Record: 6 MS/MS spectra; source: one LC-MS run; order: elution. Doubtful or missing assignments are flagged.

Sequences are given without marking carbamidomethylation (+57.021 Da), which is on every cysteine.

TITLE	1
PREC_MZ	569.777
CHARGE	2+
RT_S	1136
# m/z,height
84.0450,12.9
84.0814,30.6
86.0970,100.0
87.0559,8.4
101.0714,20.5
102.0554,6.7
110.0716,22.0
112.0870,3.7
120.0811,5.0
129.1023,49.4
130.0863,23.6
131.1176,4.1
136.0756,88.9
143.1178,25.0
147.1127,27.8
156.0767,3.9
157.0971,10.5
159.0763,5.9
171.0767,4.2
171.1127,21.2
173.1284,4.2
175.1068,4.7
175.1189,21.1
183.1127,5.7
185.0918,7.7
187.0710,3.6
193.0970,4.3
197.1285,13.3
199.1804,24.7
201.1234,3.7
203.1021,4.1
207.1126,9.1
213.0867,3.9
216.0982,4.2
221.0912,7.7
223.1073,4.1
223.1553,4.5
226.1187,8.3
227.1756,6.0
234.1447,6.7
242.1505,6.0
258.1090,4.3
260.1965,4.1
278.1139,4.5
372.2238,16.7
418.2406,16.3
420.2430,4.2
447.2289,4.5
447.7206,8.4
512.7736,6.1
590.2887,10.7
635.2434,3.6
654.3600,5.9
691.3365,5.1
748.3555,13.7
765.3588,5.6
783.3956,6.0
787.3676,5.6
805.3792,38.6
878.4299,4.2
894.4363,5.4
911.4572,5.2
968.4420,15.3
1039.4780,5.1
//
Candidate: VAYGGTGDAATR
Estimated probability: 99%
Alternatives: none
PTMs: none
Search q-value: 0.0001
Species: Homo sapiens
Assigned peaks: {"112.09": "imm. R-NH3", "136.08": "imm. Y", "143.12": "a2", "171.11": "b2", "175.12": "y1", "216.10": "int. GGT", "258.11": "int. DAA", "278.11": "int. YGG", "418.24": "y4", "590.29": "y6", "691.34": "y7", "748.36": "y8", "787.37": "y9-H2O", "805.38": "y9", "968.44": "y10", "1039.48": "y11"}
Likely interfering peptide: ILQEHEQIK/2 at m/z 569.32, with y1 147.11, b2 227.18, y2 260.20, y5 654.36, y6 783.40, b7 878.43, y7 911.46

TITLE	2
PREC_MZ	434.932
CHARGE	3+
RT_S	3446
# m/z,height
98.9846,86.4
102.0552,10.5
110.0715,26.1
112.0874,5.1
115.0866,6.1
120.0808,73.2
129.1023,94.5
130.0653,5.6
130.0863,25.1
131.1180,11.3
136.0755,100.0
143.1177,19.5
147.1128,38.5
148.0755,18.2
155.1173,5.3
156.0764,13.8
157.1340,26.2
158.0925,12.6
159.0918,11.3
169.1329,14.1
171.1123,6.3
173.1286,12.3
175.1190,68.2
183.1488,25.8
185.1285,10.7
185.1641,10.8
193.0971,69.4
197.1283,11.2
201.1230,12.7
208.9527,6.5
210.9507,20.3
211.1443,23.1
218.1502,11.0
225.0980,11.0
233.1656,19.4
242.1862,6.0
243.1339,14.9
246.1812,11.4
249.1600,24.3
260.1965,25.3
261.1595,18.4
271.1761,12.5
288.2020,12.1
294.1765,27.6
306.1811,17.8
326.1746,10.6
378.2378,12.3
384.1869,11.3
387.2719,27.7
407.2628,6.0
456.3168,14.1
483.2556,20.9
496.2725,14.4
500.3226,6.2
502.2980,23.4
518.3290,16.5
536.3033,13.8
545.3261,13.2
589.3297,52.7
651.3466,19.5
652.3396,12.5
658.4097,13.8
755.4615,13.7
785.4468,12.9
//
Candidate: YLKLPVSDVLR
Estimated probability: 99%
Alternatives: none
PTMs: none
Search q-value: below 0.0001
Species: Homo sapiens
Assigned peaks: {"112.09": "imm. R-NH3", "136.08": "imm. Y", "158.09": "y1-NH3", "175.12": "y1", "249.16": "a2", "271.18": "y2-NH3", "288.20": "y2", "387.27": "y3", "500.32": "b4-H2O", "502.30": "y4", "518.33": "b4", "589.33": "y5", "785.45": "y7"}

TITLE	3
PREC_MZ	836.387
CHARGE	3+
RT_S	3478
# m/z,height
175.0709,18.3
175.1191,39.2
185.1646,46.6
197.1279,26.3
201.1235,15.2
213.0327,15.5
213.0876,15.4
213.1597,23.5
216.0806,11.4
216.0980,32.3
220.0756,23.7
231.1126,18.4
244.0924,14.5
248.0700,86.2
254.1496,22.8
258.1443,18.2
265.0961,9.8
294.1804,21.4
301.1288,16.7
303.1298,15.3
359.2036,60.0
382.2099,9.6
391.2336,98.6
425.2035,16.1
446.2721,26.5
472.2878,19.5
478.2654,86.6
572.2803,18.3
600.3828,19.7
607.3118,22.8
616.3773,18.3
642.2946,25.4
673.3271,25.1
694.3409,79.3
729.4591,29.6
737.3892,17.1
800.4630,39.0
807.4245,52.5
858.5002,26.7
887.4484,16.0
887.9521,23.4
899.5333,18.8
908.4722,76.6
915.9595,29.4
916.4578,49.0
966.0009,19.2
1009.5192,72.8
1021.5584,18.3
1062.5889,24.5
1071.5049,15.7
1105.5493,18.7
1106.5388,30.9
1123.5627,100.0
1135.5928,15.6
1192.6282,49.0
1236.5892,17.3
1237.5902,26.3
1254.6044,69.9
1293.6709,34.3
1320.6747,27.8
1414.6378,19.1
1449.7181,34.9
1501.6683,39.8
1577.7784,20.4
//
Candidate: unassigned

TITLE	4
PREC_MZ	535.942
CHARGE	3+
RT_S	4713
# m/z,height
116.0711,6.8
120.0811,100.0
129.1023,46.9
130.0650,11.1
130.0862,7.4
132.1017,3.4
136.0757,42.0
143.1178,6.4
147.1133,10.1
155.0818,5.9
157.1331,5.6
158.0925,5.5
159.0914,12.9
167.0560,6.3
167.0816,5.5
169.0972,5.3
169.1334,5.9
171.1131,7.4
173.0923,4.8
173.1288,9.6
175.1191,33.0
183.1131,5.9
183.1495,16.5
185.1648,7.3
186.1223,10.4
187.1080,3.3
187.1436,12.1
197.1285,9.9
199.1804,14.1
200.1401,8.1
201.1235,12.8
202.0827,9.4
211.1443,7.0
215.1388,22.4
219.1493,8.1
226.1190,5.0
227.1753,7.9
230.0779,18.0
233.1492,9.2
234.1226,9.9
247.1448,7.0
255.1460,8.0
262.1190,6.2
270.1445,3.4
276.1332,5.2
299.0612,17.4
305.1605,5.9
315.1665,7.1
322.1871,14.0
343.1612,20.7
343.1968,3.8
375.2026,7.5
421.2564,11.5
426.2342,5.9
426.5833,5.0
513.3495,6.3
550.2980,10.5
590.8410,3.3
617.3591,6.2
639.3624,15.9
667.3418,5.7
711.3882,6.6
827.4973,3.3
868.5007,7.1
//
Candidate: KLFDYFNQEVFR
Estimated probability: 90%
Alternatives: none
PTMs: none
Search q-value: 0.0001
Species: Homo sapiens
Assigned peaks: {"120.08": "imm. F", "136.08": "imm. Y", "158.09": "y1-NH3", "175.12": "y1", "305.16": "y2-NH3", "322.19": "y2", "421.26": "y3", "550.30": "y4", "667.34": "b5"}

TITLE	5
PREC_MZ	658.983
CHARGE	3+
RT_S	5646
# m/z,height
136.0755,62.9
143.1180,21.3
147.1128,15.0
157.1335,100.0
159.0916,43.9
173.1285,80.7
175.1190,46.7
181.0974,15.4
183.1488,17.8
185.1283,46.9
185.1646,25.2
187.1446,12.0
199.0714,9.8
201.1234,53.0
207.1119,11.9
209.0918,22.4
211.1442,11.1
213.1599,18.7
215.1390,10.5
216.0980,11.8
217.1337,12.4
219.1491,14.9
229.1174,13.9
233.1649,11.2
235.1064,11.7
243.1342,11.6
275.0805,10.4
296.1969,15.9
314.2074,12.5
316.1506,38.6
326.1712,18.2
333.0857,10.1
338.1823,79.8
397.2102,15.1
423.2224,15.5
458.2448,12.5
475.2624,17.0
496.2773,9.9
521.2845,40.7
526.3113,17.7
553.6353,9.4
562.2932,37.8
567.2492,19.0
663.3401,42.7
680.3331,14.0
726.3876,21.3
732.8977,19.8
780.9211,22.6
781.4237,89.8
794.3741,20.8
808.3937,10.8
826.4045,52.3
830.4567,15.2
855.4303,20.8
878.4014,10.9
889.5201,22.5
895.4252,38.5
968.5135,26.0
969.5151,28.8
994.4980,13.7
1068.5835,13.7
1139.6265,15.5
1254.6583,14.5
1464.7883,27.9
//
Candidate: TGLWVGDCFIYTSSVNR
Estimated probability: 90%
Alternatives: none
PTMs: only the fixed ones
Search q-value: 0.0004
Species: Homo sapiens
Assigned peaks: {"136.08": "imm. Y", "159.09": "imm. W", "175.12": "y1", "475.26": "y4", "562.29": "y5", "663.34": "y6", "808.39": "y7-H2O", "826.40": "y7"}

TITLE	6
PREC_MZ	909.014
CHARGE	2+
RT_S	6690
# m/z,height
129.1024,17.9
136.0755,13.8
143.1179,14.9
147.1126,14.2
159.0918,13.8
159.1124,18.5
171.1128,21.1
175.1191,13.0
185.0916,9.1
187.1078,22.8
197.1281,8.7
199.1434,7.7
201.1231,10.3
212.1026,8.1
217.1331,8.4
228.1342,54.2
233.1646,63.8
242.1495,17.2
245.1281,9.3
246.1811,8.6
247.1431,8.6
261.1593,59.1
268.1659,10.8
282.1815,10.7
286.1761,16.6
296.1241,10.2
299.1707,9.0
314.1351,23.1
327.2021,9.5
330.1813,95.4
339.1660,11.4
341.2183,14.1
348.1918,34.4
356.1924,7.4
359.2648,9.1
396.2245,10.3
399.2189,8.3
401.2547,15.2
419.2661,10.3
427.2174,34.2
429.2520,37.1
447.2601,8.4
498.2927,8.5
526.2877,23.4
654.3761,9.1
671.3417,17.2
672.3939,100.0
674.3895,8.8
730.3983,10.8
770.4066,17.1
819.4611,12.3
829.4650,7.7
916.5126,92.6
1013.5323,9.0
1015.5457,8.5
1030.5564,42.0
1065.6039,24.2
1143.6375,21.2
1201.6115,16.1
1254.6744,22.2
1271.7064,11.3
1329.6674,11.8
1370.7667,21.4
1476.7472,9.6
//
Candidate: FLSVVQLNPFPSELVK
Estimated probability: 99%
Alternatives: none
PTMs: none
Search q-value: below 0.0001
Species: Homo sapiens
Assigned peaks: {"129.10": "y1-H2O", "147.11": "y1", "159.11": "int. SV-CO", "185.09": "int. PS", "187.11": "int. SV", "199.14": "int. VV", "201.12": "int. LS", "212.10": "int. NP", "217.13": "int. PF-CO", "228.13": "int. VQ", "233.16": "a2", "242.15": "int. QL", "245.13": "int. PF", "246.18": "y2", "261.16": "b2", "268.17": "int. SVV-H2O", "286.18": "int. SVV", "296.12": "int. PSE-H2O", "314.14": "int. PSE", "327.20": "int. VVQ", "330.18": "b3-H2O", "341.22": "int. VQL", "348.19": "b3", "356.19": "int. QLN", "359.26": "y3", "419.27": "a4", "427.22": "int. PSEL", "429.25": "b4-H2O", "447.26": "b4", "526.29": "int. PSELV", "654.38": "y6-H2O", "671.34": "int. PFPSEL", "672.39": "y6", "674.39": "b6", "819.46": "y7", "916.51": "y8", "1013.53": "y9-NH3", "1030.56": "y9", "1143.64": "y10", "1254.67": "y11-NH3", "1271.71": "y11", "1370.77": "y12"}

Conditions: Species sampled: Homo sapiens. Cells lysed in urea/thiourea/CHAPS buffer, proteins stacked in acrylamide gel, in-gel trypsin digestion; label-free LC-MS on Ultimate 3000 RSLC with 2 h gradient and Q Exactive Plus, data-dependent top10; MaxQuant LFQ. The sample: strain: RT-112; material: cultured cells; genotype: empty vector control; health: urothelial carcinoma; medium: DMEM GlutaMAX with 10% fetal calf serum. The digest was prepared with trypsin. The fragments were produced by HCD.